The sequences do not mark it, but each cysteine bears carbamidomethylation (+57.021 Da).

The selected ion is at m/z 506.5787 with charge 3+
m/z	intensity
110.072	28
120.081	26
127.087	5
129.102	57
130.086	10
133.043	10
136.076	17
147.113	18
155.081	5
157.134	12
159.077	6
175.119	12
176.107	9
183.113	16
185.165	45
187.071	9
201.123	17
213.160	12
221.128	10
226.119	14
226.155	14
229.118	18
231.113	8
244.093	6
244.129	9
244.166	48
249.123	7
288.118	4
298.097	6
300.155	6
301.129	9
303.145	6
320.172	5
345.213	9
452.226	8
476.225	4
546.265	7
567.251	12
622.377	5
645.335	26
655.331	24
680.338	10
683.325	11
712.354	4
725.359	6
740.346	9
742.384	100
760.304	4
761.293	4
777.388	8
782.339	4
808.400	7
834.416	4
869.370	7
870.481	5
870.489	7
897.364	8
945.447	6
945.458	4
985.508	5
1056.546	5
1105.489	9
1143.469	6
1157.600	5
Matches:
* LDALCHYHYTPK, probability 99%
PTMs: only the fixed ones
Formula: C69H100N18O19S
Explained intensity: 37%
Bond coverage: 9 of 11
Precursor neutral mass: 1516.714 Da
Peak assignments:
110.072	28	immonium H
120.081	26	none
127.087	5	none
129.102	57	y1-H2O
130.086	10	y1-NH3
133.043	10	immonium C(cam)
136.076	17	immonium Y
147.113	18	y1
155.081	5	none
157.134	12	none
159.077	6	none
175.119	12	none
176.107	9	none
183.113	16	none
185.165	45	none
187.071	9	none
201.123	17	a2
213.160	12	none
221.128	10	none
226.119	14	none
226.155	14	y2-H2O
229.118	18	b2
231.113	8	none
244.093	6	none
244.129	9	none
244.166	48	y2
249.123	7	none
288.118	4	none
298.097	6	none
300.155	6	b3
301.129	9	none
303.145	6	none
320.172	5	none
345.213	9	y3
452.226	8	none
476.225	4	none
546.265	7	none
567.251	12	none
622.377	5	none
645.335	26	y5
655.331	24	none
680.338	10	none
683.325	11	none
712.354	4	none
725.359	6	none
740.346	9	none
742.384	100	none
760.304	4	none
761.293	4	none
777.388	8	none
782.339	4	none
808.400	7	y6
834.416	4	none
869.370	7	none
870.481	5	none
870.489	7	none
897.364	8	none
945.447	6	none
945.458	4	y7
985.508	5	none
1056.546	5	none
1105.489	9	y8
1143.469	6	none
1157.600	5	none

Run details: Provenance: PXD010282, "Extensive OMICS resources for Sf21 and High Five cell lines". Organisms in this study: Spodoptera frugiperda and Trichoplusia ni. Conditions of this sample: strain: Sf21; material: cells; extract: tryptic peptides, high pH reversed-phase prefractionated; method: MaxQuant Andromeda peak list, HCD FTMS. Proteolytic enzyme: trypsin. Fragment m/z values are singly charged equivalents where a charge could be assigned, and as recorded otherwise.